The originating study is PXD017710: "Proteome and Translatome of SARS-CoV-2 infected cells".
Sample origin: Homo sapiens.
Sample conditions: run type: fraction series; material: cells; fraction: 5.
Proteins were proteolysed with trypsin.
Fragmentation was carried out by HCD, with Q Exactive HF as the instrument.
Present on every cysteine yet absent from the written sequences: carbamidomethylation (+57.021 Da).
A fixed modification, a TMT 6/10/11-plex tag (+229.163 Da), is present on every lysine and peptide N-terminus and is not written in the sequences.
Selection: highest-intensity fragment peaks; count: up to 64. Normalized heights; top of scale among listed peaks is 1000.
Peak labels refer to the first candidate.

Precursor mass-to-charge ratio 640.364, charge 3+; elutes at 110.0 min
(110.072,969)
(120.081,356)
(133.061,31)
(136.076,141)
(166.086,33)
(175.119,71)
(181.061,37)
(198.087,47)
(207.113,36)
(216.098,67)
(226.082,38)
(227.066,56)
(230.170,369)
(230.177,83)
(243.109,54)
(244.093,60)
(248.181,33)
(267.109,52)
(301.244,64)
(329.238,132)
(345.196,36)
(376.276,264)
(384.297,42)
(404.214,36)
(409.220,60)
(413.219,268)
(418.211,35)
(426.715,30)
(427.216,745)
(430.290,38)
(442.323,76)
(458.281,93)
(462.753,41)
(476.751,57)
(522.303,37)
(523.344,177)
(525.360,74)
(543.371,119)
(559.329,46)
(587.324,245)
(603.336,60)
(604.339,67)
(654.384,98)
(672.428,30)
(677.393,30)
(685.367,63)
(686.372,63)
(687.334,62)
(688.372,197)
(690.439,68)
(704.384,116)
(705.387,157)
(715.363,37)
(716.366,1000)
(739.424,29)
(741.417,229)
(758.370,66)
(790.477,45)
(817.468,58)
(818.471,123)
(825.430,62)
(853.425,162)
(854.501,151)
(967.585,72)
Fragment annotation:
376.276 → y(1) +K
523.344 → y(2) +F
654.384 → y(3) +M
741.417 → y(4) +S
854.501 → y(5) +L
967.585 → y(6) +I
329.238 → b(1) +V
458.281 → b(2) +E
587.324 → b(3) +E
716.366 → b(4) +E
853.425 → b(5) +H
427.216 → b(5) 2+
476.751 → b(6) 2+ +V
418.211 → b(5)-H2O 2+
301.244 → a(1)
430.290 → a(2)
559.329 → a(3)
688.372 → a(4)
825.430 → a(5)
267.109 → internal EH
110.072 → imm(H)
120.081 → imm(F)
230.170 → tag ion
Candidate: VEEEHVILSMFK, probability 99%
Modified residues: only the fixed ones
Molecular formula: C82[13C]8H145N17[15N]2O24S
Cleavages seen: 11 of 11
From protein: Iron-responsive element-binding protein 2 (IREB2, P48200)
Neutral mass: 1918.070 Da
Order taken from the database: none
Likely co-fragmented peptide: VITFANQDDYISFR [z=3] - y(1) 175.119, y(3) 409.220, b(2) 442.323, y(4) 522.303, b(3) 543.371, y(5) 685.367, b(4) 690.439